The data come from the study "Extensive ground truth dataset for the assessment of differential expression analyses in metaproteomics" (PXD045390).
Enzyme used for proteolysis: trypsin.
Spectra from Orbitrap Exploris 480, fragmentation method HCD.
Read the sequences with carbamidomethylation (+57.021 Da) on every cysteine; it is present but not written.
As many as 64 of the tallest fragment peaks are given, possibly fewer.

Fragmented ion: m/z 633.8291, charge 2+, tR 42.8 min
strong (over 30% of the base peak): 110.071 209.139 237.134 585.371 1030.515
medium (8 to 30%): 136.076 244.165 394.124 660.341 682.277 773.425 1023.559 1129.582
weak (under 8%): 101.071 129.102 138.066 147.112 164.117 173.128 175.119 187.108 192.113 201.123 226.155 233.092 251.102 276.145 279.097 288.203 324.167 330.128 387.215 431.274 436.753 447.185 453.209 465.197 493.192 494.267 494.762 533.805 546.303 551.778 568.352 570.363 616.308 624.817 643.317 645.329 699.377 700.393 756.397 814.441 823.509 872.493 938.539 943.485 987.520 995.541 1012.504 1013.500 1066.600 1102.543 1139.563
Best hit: HVSENDPTVLR, firm, 99%
Modifications: none; Mass error: +5.7 ppm; Share of listed intensity explained: 65%; Bond coverage: 8 of 10; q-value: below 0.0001; Precursor neutral mass: 1265.644 Da; Residues the ladder does not order: P7-V9
Assigned peaks: 1030.515 y9+, 237.134 b2+, 209.139 a2+, 585.371 y5+, 110.071 immonium H, 1129.582 y10+, 682.277 b6+, 173.128 int. TV-CO, 624.817 p-H2O++, 175.119 y1+, 943.485 y8+, 814.441 y7+, 187.108 int. VS, 324.167 b3+, 201.123 int. TV, 1013.500 y9-H2O+ M+1, 453.209 b4+, 1012.504 y9-H2O+, 700.393 y6+, 288.203 y2+
Probably mixed in: YDDVLNDQRK [z=2] - 147.112 y1+, 279.097 b2+, 394.124 b3+, 431.274 y3+, 493.192 b4+, 546.303 y4+, 660.341 y5+, 773.425 y6+, 872.493 y7+, 987.520 y8+, 1102.543 y9+